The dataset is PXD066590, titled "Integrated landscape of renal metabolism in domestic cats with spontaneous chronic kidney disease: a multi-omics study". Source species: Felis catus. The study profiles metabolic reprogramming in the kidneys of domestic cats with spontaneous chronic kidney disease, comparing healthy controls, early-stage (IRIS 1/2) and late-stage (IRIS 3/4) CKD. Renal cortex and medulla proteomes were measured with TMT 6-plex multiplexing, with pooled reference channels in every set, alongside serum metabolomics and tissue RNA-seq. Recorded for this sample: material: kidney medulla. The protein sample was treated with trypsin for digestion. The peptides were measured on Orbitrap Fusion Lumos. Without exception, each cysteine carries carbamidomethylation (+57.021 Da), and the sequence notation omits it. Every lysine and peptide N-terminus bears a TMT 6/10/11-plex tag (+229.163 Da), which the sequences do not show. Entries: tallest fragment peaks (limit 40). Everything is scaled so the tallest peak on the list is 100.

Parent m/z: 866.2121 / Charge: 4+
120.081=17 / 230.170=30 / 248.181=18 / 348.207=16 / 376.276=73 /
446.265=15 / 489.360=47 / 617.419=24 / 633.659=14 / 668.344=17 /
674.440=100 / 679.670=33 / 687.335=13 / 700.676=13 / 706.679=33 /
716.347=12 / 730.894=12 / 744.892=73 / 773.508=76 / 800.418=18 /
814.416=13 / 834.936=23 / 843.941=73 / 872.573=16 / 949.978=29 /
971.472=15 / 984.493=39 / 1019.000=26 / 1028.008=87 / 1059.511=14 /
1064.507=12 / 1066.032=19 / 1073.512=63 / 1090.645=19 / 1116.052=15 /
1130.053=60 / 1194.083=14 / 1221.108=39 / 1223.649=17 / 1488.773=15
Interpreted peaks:
  376.276 y1 +K
  489.360 y2 +L
  617.419 y3 +Q
  674.440 y4 +G
  773.508 y5 +V
  872.573 y6 +V
  1090.645 y8 +SM
  348.207 b4++
  1223.649 b9
  1488.773 b11 +HQ
  744.892 b11++
  843.941 b13++ +PT
  949.978 b15++ +PD
  633.659 b15+++
  1073.512 b17++ +SC
  1130.053 b18++ +I
  446.265 b6-H2O++
  834.936 b13-H2O++
  984.493 b16-H2O++
  1064.507 b17-H2O++
  1221.108 b20-H2O++
  230.170 cleaved tag
Putative IDs:
1. IQHSITAQDHQPTPDSCIISMVVGQLK	0.99
Modified residues: only the fixed ones
Mass error: -0.6 ppm
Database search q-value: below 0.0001
Source protein: NTF2-related export protein (NUTF2, A0ABI7W8F0)
Protein positions: 87-113
Species: Felis catus
Order taken from the database: I1-S4, I5-D9, H10-Q11, P12-T13, P14-D15, S16-C17, S20-M21